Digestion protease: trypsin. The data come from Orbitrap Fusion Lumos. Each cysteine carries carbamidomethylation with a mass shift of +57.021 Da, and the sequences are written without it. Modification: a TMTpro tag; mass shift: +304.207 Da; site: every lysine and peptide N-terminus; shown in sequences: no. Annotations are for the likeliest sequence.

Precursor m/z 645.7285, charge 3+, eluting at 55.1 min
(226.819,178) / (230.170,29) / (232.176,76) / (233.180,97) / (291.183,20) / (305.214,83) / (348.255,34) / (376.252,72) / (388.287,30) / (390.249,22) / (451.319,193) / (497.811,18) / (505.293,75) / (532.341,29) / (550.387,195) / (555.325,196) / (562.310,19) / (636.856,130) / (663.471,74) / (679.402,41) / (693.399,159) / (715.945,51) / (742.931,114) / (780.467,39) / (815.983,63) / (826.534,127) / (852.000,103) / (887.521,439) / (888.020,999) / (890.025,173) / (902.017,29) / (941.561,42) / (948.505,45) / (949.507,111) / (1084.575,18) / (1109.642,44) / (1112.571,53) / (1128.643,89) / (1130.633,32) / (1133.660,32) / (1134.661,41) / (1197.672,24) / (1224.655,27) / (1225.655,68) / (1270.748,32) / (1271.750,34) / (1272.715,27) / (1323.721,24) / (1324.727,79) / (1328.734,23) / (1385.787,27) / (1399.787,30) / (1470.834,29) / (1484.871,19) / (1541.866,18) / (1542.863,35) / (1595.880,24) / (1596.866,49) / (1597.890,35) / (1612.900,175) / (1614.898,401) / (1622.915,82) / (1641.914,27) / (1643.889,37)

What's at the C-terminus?
The residue is lysine (K).

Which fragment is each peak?
451.319	y(1) +K
550.387	y(2) +V
663.471	y(3) +I
826.534	y(4) +Y
941.561	y(5) +D
715.945	y(7)++ +GK
780.467	y(8)++ +E
376.252	b(1) +A
505.293	b(2) +E
562.310	b(3) +G
497.811	b(4)++ +K
1109.642	b(5) +D
555.325	b(5)++
1272.715	b(6) +Y
636.856	b(6)++
1385.787	b(7) +I
693.399	b(7)++
742.931	b(8)++ +V
348.255	a(1)
305.214	intact tag

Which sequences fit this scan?
AEGKDYIVK (0.99)

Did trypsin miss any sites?
No cut occurred after K4, so the count is 1.

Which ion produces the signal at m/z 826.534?
The peak at m/z 826.534 is y(4): the last 4 residues (YIVK), charge 1+.

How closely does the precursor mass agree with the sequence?
From the calculated m/z, 645.7292, an error of -1.1 ppm follows.

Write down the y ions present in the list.
y1, y2, y3, y4, y5, y7 and y8.